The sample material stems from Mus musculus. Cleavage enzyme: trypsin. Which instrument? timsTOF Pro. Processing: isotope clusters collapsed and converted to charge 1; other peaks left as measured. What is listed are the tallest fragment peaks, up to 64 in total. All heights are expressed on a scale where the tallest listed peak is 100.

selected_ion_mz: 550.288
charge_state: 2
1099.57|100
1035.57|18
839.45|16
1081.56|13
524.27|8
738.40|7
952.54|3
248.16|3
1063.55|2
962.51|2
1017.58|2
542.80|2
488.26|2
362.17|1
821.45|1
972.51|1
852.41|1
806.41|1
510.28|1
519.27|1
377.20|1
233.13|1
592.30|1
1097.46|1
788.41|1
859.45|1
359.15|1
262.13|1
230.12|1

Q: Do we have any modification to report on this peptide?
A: Yes, as follows: oxidation on M1 and hydroxyisobutyrylation on K4.

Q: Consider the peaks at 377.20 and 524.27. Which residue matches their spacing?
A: Difference 147.07, in line with phenylalanine (F) (residue mass 147.07).

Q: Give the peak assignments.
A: a2 (233.13); y2 (248.16); b3 (362.17); y3 (377.20); y4 (524.27); int TK[hydroxyisobutyryl]FE (592.30); y5 (738.40); y6-H2O (821.45); y6 (839.45); y7 (952.54); p (1099.57)

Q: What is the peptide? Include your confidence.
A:
1. M[Oxidation]LTK[hydroxyisobutyryl]FETK	0.90

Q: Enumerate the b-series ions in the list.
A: b3.

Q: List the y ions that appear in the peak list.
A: y2, y3, y4, y5, y6 and y7.